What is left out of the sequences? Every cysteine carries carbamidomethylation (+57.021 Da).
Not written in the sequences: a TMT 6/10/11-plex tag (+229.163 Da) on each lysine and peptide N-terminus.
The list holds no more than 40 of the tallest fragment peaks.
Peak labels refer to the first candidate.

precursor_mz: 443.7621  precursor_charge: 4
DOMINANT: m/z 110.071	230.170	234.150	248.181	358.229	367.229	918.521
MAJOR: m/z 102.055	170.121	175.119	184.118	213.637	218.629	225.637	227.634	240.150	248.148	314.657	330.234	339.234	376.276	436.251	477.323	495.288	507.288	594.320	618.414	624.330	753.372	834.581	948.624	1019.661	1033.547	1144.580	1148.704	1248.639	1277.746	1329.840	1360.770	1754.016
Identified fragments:
ion	m/z
imm(E)	102.055
imm(H)	110.071
tag ion	230.170
b2++	248.148
a1	330.234
b1	358.229
y1	376.276
y2	477.323
b2	495.288
b3	624.330
b4	753.372
y3	834.581
y4	948.624
y5	1019.661
y6	1148.704
y7	1277.746
Proposed sequence: QHEEANKTK, high, 99%
Mods: only the fixed ones
Molecular formula: C68[13C]12H133N18[15N]3O23
Calculated mass: 1771.0197 Da
Error: -0.2 ppm
Backbone bonds with an ion: 8 of 8
From protein: PC4 and SFRS1-interacting protein (PSIP1, O75475)
Position in protein: 449-457

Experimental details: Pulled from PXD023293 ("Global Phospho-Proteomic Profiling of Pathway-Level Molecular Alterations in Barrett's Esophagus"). Origin (species): Homo sapiens. Biopsies lysed in 8 M urea, homogenized, reduced/alkylated, trypsin digested, TMT-11plex labelled and pooled; offline reverse-phase fractionation (discovery cohort); TiO2 phosphopeptide enrichment; Easy nLC 1200 nanoflow LC on Q Exactive HF-X, HCD; MaxQuant search. Protease used: trypsin. Measured on Q Exactive HF-X. Peaks come from MaxQuant's processed lists, in which most multiply charged fragments are given as 1+.